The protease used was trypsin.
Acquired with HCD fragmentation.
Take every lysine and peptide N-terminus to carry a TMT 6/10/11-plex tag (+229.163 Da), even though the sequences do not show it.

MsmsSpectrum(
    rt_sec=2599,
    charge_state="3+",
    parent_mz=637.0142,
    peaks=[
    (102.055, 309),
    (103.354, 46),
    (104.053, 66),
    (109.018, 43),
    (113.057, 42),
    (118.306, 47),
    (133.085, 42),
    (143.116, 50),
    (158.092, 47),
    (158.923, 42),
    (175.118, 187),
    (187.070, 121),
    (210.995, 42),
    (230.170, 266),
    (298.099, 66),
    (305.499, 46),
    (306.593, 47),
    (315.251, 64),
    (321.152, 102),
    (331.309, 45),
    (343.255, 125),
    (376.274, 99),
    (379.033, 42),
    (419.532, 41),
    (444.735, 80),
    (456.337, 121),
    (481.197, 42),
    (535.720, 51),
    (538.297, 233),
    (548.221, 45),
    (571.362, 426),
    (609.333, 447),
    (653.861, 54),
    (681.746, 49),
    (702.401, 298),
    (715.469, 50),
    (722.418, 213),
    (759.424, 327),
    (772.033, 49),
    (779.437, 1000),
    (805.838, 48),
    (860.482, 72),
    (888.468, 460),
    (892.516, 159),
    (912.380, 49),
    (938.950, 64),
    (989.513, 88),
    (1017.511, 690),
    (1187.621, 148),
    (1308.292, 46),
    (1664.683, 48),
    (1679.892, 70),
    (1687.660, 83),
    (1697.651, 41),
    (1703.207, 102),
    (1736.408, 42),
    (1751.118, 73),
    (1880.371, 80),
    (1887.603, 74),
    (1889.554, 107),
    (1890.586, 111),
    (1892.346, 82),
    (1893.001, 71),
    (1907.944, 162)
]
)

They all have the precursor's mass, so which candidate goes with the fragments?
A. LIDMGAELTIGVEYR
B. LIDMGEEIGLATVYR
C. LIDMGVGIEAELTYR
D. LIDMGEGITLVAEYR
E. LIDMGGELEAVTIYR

Answer B: LIDMGEEIGLATVYR.

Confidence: fairly high, 90%
Matched peaks:
- y1, 175.118
- y4, 538.297
- y5, 609.333
- y6, 722.418
- y7, 779.437
- y8, 892.516
- b1, 343.255
- b2, 456.337
- b3, 571.362
- b4, 702.401
- b5, 759.424
- b6, 888.468
- b7, 1017.511
- b9, 1187.621
- y1-NH3, 158.092
- y2-NH3, 321.152
- a7, 989.513
- int. GE, 187.070
- imm. E, 102.055
- imm. M, 104.053
- tag ion, 230.170